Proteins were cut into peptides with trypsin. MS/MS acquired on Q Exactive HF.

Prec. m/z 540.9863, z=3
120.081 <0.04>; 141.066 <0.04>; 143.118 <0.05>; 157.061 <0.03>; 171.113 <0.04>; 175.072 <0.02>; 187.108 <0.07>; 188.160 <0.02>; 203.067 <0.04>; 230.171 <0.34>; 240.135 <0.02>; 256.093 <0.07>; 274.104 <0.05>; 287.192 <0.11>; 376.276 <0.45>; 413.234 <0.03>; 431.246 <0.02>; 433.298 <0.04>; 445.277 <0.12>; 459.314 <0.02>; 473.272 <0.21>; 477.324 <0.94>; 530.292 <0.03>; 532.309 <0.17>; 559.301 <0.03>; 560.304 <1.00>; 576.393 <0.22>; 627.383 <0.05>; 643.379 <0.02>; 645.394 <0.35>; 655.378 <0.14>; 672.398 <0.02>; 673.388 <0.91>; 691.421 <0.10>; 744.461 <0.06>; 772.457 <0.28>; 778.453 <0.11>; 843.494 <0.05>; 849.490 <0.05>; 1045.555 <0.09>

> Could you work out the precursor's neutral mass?
1619.937 Da, which is the difference m/z − 1.00728 multiplied by 3.

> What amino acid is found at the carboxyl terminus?
K (lysine).

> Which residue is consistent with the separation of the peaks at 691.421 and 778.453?
For a gap of 87.032, the match is serine (S), with residue mass 87.032.

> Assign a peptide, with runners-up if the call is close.
  (tmt)-GWSIVASDVTK(tmt) | 99%

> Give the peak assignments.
{"143.12": "int(VA-CO)", "171.11": "int(VA)", "175.07": "int(SD-CO)", "203.07": "int(SD)", "230.17": "tag ion", "256.09": "int(ASD-H2O)", "274.10": "int(ASD)", "287.19": "b1", "376.28": "y1", "445.28": "a2", "459.31": "y2-H2O", "473.27": "b2", "477.32": "y2", "532.31": "a3", "560.30": "b3", "576.39": "y3", "645.39": "a4", "655.38": "b4-H2O", "673.39": "b4", "691.42": "y4", "744.46": "a5", "772.46": "b5", "778.45": "y5", "843.49": "b6", "849.49": "y6", "1045.56": "b8"}